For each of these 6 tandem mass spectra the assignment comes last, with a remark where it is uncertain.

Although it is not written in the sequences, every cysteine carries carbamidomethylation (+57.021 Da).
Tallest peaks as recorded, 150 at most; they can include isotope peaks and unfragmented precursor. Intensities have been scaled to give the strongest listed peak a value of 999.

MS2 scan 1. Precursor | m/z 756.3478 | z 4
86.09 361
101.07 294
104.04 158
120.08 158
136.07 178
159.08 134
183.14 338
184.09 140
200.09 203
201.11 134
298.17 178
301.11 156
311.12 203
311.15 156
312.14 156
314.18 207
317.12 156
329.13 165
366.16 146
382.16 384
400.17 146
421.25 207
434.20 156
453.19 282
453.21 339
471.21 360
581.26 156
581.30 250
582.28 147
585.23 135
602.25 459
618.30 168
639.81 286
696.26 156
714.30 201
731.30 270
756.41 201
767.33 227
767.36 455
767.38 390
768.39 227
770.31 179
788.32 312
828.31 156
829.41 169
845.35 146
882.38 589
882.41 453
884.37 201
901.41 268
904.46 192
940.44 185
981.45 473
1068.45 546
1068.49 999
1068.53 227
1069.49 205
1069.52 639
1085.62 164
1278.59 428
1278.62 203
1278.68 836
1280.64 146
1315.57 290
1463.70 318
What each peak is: 298.17 (int PIS); 301.11 (int GQD); 421.25 (y3); 453.21 (b5-18); 471.21 (b5); 582.28 (y9-18^2); 585.23 (b6-17); 602.25 (b6); 639.81 (y10^2); 731.30 (b7); 767.36 (y5); 770.31 (b8-18); 788.32 (b8); 882.41 (y6); 884.37 (b9-17); 901.41 (b9); 981.45 (y7); 1068.49 (y8); 1069.49 (y8+i); 1278.62 (y10); 1315.57 (b13); 1463.70 (y12)
Proposed sequence: EAQAAMEGLNGQDLMGQPISVDWCFVR, highly likely, 90%
Modified residues: only the fixed ones
Bond coverage: 13 of 26
Protein: RNA-binding protein 8A (RBM8A, Q9Y5S9)
Protein's organism: Homo sapiens

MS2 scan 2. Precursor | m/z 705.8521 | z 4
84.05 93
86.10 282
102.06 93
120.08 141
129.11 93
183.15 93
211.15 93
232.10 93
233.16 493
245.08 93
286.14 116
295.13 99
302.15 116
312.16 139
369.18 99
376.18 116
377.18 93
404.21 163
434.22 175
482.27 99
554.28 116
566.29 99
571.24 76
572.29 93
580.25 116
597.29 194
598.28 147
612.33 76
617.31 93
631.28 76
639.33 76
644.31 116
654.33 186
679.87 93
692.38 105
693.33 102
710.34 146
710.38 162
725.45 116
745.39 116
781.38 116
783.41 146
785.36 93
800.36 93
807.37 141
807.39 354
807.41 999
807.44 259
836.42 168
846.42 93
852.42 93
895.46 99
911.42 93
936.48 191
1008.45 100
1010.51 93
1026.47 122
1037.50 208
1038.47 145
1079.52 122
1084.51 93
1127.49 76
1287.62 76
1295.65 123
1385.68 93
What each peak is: 102.06 (E immonium); 233.16 (a2); 286.14 (int GID); 376.18 (b3); 404.21 (y6^2); 434.22 (y3); 580.25 (y4-17); 597.29 (y4); 693.33 (y5-17); 783.41 (y20^3); 807.41 (y6); 936.48 (y7); 1037.50 (y8); 1385.68 (b12)
Proposed sequence: FIDPLAKEEENVGIDITEPLYMQR, highly likely, 90%
Modified residues: none
Bond coverage: 8 of 23
Protein: DNA replication licensing factor MCM4 (MCM4, P33991)
Protein's organism: Homo sapiens

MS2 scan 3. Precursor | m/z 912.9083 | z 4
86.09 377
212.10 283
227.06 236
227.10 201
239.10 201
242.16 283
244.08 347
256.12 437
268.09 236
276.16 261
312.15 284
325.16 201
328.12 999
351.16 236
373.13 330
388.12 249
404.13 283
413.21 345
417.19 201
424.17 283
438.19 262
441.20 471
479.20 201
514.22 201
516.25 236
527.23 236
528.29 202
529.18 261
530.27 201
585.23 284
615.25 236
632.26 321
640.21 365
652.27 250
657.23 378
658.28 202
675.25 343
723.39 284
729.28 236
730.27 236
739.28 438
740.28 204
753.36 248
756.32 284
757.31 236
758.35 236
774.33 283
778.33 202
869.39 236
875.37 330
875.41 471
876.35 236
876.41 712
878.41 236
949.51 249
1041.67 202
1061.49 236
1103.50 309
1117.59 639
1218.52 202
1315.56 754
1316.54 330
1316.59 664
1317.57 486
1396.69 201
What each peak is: 86.09 (L/I immonium); 276.16 (y2); 373.13 (b3); 438.19 (y7^2); 441.20 (int PDDL); 658.28 (y11^2); 675.25 (b6); 729.28 (int PNVCEE); 756.32 (b7-18); 757.31 (b7-17); 774.33 (b7); 778.33 (y6); 869.39 (b8-18); 875.41 (y7); 876.41 (y15-17^2); 1103.50 (y9); 1218.52 (y10); 1315.56 (y11)
Proposed sequence: QDESNTVICQDSTVTSDLLQVPDDLPNVCEEK, highly likely, 90%
Modified residues: only the fixed ones
Bond coverage: 9 of 31
Protein: Telomere-associated protein RIF1 (RIF1, Q5UIP0)
Protein's organism: Homo sapiens

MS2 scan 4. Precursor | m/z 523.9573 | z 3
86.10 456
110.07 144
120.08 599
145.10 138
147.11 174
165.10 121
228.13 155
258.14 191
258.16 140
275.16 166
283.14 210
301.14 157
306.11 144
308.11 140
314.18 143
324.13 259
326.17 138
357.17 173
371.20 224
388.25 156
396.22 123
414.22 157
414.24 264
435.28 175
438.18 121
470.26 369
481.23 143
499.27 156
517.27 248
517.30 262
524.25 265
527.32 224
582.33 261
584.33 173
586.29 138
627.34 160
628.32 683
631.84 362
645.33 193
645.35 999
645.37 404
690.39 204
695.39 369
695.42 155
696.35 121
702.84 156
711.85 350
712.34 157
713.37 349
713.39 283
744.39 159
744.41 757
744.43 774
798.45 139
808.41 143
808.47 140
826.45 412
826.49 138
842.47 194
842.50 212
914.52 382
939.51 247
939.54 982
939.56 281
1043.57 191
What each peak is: 86.10 (L/I immonium); 145.10 (a2); 147.11 (y1); 258.14 (y2-17); 283.14 (b3-18); 314.18 (y5-18^2); 357.17 (int VQE); 388.25 (y3); 396.22 (b4-18); 414.24 (b4); 470.26 (int LVQE); 517.30 (y4); 527.32 (b5); 627.34 (y5-18); 628.32 (y5-17); 645.35 (y5); 690.39 (y12-18^2); 696.35 (b7-17); 713.39 (b7); 744.43 (y6); 808.47 (b8-18); 914.52 (y8); 1043.57 (y9)
Proposed sequence: ATQLLEGLVQELQK, almost certain, 99%
Modified residues: none
Bond coverage: 9 of 13

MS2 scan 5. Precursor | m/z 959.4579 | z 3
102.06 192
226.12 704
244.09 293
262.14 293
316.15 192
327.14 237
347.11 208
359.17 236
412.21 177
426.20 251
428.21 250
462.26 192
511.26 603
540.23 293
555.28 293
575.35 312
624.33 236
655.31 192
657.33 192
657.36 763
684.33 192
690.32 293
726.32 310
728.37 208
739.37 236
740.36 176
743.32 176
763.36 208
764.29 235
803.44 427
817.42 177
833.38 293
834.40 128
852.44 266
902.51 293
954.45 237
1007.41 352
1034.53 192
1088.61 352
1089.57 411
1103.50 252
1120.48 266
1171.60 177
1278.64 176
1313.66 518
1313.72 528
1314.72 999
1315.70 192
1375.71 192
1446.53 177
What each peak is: 244.09 (int GGE); 262.14 (y2); 462.26 (y4); 511.26 (int VPQW); 575.35 (y5); 657.36 (y11^2); 803.44 (y7); 902.51 (y8); 1007.41 (b10); 1088.61 (y9); 1120.48 (b11); 1313.72 (y11)
Proposed sequence: DSGGETESMLLNETVPQWVIDITVDK, highly likely, 90%
Modified residues: none
Bond coverage: 9 of 25
Protein: WD repeat-containing protein 48 (WDR48, Q8TAF3)
Protein's organism: Homo sapiens

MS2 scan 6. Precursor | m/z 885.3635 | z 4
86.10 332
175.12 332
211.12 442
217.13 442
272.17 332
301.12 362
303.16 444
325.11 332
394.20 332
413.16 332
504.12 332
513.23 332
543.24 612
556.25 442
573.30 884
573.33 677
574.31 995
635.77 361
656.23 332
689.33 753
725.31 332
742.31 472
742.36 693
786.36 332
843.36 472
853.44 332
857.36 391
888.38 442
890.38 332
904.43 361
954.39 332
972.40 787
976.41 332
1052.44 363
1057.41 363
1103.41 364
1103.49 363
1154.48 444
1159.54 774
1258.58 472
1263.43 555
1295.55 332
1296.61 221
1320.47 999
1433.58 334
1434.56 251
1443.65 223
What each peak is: 86.10 (L/I immonium); 175.12 (y1); 725.31 (y6-17); 857.36 (y7); 954.39 (y8-18); 972.40 (y8); 1057.41 (b11); 1103.41 (y9); 1263.43 (y10); 1320.47 (y11); 1433.58 (y12)
Proposed sequence: AGAPDEAVCGENVSQIYCALLGCMDDYTTDSR, about even, 60%

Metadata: Organism(s): Homo sapiens. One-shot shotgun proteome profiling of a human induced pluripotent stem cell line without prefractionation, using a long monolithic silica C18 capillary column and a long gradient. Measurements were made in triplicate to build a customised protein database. Tryptic digest of 4 µg cell lysate injected directly onto a 2 m, 100 µm i.d. monolithic silica C18 capillary column; 8 h gradient at 500 nL/min; TripleTOF 5600. Digested with trypsin. Tandem mass spectra were obtained on TripleTOF 5600.